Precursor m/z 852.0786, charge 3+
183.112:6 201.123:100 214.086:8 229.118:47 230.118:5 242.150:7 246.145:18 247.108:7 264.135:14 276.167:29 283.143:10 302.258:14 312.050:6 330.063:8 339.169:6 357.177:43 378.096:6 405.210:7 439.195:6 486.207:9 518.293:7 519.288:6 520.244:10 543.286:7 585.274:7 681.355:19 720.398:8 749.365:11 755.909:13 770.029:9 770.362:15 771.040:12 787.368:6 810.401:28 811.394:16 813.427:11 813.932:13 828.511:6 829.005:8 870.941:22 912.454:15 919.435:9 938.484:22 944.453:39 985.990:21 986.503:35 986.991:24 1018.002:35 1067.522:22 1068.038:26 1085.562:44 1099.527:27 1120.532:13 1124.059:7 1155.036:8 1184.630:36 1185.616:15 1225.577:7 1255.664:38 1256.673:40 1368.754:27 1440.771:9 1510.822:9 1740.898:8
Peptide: DLQYFM[+15.9949]DDAALAVFKEYIETR, 0.99
Molecular formula: C116H172N26O37S; Calculated mass: 2553.2097 Da; Share of listed intensity explained: 68%; Bond coverage: 18 of 20; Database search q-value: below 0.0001; Protein's organism: Ectocarpus siliculosus; Order taken from the database: D1-L2, T20-R21
Peak annotations:
* 201.123 = a2
* 229.118 = b2
* 242.150 = int. LQ
* 276.167 = y2
* 339.169 = b3-H2O
* 357.177 = b3
* 378.096 = int. M[+15.9949]DD
* 405.210 = y3
* 439.195 = int. QYF
* 518.293 = y4
* 520.244 = b4
* 543.286 = y8^2
* 681.355 = y5
* 720.398 = y12^2
* 755.909 = y13^2
* 810.401 = y6
* 813.427 = y14^2
* 813.932 = y14^2 M+1
* 870.941 = y15^2
* 938.484 = y7
* 944.453 = y16^2
* 985.990 = y17-CH4SO^2
* 1018.002 = y17^2
* 1067.522 = y18-CH4SO^2
* 1085.562 = y8
* 1099.527 = y18^2
* 1155.036 = y19-NH3^2
* 1184.630 = y9
* 1255.664 = y10
* 1256.673 = y10 M+1
* 1368.754 = y11
* 1510.822 = y13
* 1740.898 = y15

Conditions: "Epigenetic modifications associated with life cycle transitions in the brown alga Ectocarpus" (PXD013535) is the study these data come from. Sample: Ectocarpus siliculosus. Experimental condition: strain: Ec32; material: histones from isolated nuclei; extract: acid-extracted histones, SDS-PAGE gel band, protease digest. The digest was prepared with trypsin. Spectra were recorded on Q Exactive HF-X using HCD fragmentation.